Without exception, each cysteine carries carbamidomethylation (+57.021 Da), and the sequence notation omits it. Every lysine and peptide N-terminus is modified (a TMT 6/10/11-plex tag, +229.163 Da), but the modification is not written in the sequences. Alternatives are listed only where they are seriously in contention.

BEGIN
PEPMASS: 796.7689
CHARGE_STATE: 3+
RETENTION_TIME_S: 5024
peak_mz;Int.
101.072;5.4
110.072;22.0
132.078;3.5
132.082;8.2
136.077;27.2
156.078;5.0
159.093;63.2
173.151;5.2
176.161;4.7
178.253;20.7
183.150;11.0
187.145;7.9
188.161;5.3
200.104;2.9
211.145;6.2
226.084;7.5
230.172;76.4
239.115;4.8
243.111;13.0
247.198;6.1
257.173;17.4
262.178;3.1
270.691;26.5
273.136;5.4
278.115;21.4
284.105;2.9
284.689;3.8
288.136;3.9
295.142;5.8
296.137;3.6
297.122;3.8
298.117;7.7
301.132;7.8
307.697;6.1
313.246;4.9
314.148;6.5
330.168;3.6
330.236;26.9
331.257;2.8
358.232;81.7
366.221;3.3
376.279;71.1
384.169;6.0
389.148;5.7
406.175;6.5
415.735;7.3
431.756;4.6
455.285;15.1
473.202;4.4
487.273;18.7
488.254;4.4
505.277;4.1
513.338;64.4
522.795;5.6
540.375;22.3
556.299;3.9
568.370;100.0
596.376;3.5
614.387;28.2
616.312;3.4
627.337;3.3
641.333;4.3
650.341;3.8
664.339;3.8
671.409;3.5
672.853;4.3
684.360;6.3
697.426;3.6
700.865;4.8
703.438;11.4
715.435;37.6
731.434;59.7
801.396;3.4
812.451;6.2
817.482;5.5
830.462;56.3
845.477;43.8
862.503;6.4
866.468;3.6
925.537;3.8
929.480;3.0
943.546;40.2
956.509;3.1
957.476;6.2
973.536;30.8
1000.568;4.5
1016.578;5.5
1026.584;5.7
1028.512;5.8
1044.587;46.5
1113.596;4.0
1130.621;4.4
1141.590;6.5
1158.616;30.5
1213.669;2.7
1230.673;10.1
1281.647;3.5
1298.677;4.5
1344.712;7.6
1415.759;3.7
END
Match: QPIYNQANWTIDTTHK, probability 99%
Modified residues: only the fixed ones | Mass error: +8.8 ppm | Intensity explained: 77% | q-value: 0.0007 | Source protein: Shikimate kinase (aroK, B8FQ91) | Taxon: Desulfitobacterium hafniense
Fragment annotation:
568.370	b3
358.232	b1
230.172	whole tag
376.279	y1
513.338	y2
159.093	Imm-W
731.434	b4
830.462	y5
845.477	b5
943.546	y6
715.435	y4
973.536	b6
1158.616	b8
614.387	y3
136.077	Imm-Y
330.236	a1
540.375	a3
110.072	Imm-H
278.115	internal-YN
257.173	y2²⁺
455.285	b2
243.111	internal-NQ
703.438	a4
183.150	internal-PI-CO
1230.673	y8
301.132	internal-NW
415.735	y5²⁺
406.175	internal-YNQ
1141.590	b8-NH3
314.148	internal-NQA
812.451	y5-H2O
211.145	internal-PI
307.697	y3²⁺
1026.584	y7-H2O
817.482	a5
273.136	internal-NW-CO
101.072	Imm-Q
239.115	internal-TH
1130.621	a8
488.254	internal-PIYN
288.136	internal-WT
925.537	y6-H2O
1415.759	y10
697.426	y4-H2O
330.168	internal-TID
596.376	y3-H2O
616.312	internal-PIYNQ
956.509	b6-NH3
200.104	internal-QA

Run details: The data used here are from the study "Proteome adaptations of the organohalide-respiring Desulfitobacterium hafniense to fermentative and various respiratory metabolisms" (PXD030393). The sample analysed here came from Desulfitobacterium hafniense DCB-2. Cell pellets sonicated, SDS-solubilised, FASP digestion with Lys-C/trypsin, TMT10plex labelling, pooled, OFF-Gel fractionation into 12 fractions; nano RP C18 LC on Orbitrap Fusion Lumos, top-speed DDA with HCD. Sample conditions: strain: DCB-2; material: cells; extract: OFF-Gel peptide fraction; fraction: 10. Digested with trypsin. For these measurements the instrument was Orbitrap Fusion Lumos and fragmentation was done by HCD.